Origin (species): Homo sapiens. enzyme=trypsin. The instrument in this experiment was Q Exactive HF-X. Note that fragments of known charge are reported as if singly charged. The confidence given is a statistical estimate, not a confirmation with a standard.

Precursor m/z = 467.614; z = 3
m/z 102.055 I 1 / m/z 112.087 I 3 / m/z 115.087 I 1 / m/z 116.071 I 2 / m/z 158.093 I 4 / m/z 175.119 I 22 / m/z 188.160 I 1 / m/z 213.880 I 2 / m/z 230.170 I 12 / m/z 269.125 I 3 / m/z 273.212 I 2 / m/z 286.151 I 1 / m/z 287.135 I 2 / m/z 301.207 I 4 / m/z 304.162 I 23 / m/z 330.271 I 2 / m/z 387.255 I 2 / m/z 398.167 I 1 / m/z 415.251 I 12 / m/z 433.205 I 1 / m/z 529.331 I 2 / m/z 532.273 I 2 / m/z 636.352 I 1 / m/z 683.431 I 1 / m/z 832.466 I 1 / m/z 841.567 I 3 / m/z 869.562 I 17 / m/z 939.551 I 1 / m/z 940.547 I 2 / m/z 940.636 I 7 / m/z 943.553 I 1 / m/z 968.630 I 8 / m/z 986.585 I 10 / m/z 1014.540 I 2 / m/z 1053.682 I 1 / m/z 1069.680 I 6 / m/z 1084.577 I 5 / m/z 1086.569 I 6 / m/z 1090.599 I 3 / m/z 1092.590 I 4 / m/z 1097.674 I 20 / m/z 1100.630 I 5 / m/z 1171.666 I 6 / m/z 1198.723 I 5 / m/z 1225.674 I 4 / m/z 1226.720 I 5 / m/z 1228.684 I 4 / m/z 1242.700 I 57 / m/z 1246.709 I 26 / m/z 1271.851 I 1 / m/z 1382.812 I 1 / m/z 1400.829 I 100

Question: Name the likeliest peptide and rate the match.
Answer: [+229.1629]-ANPK[+229.1629]VEER, probability 99%

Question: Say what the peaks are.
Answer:
- Imm-E, 102.055
- Imm-R-NH3, 112.087
- y1-NH3, 158.093
- y1, 175.119
- intact tag, 230.170
- a1, 273.212
- y2-H2O, 286.151
- y2-NH3, 287.135
- b1, 301.207
- y2, 304.162
- a2, 387.255
- b2, 415.251
- y3, 433.205
- y4, 532.273
- internal-PK[+229.1629]VE, 683.431
- a4, 841.567
- b4, 869.562
- a5, 940.636
- b5, 968.630
- y6, 986.585
- a6, 1069.680
- b6, 1097.674
- y7, 1100.630
- a7, 1198.723
- b7, 1226.720
- parent, 1400.829